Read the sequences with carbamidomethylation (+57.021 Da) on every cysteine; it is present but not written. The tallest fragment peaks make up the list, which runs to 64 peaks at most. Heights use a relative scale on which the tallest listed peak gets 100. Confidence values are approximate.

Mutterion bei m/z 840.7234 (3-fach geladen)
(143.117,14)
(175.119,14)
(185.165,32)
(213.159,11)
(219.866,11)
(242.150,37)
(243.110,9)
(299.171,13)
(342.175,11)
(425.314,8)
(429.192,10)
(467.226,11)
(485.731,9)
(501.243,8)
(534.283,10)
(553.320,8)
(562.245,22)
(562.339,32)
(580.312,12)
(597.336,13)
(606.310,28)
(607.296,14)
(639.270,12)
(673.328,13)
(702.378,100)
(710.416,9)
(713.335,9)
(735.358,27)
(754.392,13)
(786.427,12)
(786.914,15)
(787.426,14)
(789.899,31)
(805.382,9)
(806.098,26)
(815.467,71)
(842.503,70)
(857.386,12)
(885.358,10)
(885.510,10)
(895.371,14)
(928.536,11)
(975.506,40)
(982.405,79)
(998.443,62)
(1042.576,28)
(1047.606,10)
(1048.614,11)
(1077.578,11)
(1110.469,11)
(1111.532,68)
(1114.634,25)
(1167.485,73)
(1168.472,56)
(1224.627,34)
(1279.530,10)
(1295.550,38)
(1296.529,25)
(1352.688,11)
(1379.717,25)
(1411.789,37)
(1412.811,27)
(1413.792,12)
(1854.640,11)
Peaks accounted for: y1 (175.119) | y5 (606.310) | y6 (735.358) | y7 (895.371) | y8 (982.405) | y9 (1110.469) | y10 (1167.485) | y11 (1295.550) | b4 (501.243) | b7 (885.358) | b8 (998.443) | b9 (1111.532) | b10 (1224.627) | b11 (1352.688) | y11-H2O++ (639.270) | IQG internal (299.171)
Interpretation: ICNICHSLLIQGQSCETCGIR with an M+1 precursor 0.85
PTMs: only the fixed ones
Chemical formula: C101H171N33O34S4
Monoisotopic mass: 2518.1549 Da
Share of listed intensity explained: 33%
Bonds covered: 12 of 20
Organism: Homo sapiens
Order taken from the database: I1-I4, C5-S7, T17-I20

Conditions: Species of origin: Homo sapiens. Conditions of this sample: strain: NB4; material: cells; medium: RPMI-1640; method: label-free nanoLC-MS/MS, Q Exactive, Top10 HCD. For digestion, trypsin was used. Spectra were acquired by HCD fragmentation.